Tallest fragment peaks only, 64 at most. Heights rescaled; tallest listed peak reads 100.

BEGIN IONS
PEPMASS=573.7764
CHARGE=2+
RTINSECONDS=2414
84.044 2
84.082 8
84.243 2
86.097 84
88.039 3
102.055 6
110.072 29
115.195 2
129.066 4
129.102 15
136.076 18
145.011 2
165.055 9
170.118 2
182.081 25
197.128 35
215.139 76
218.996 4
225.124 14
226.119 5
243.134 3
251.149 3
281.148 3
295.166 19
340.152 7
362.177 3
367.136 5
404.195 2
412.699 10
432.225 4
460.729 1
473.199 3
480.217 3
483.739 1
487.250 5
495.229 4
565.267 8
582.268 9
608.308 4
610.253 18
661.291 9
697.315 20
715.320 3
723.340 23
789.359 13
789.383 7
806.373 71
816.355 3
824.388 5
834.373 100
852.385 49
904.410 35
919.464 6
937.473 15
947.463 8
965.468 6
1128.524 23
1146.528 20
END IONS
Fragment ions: 84.04 -> E-H2O immonium, 84.08 -> K-NH3 immonium, 86.10 -> L/I immonium, 88.04 -> D immonium, 102.06 -> a1, 110.07 -> H immonium, 136.08 -> Y immonium, 182.08 -> y1, 215.14 -> a2, 225.12 -> b2-H2O, 243.13 -> b2, 251.15 -> internal HL, 295.17 -> y2, 340.15 -> b3-H2O, 367.14 -> internal NDH, 432.23 -> y3, 473.20 -> internal DKND, 480.22 -> internal NDHL, 495.23 -> internal KNDH, 565.27 -> p-NH3 2+, 661.29 -> y5, 697.32 -> b6-H2O, 715.32 -> b6, 789.38 -> y6, 824.39 -> a7, 834.37 -> b7-H2O, 852.39 -> b7, 904.41 -> y7, 937.47 -> a8, 947.46 -> b8-H2O, 965.47 -> b8
Top candidate: EIDKNDHLY [firm]
PTMs: none
Molecular formula: C50H75N13O18
Explained intensity: 66%
Backbone bonds with an ion: 6 of 8
Measured neutral mass: 1145.538 Da
Stretches of unproven order: E1-I2, N5-D6

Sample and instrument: Sample organism: Homo sapiens. The sample: extract: MHC class I immunoprecipitated peptides. Keep in mind that nobody digested this sample with a protease before measuring it. These spectra were measured on orbitrap.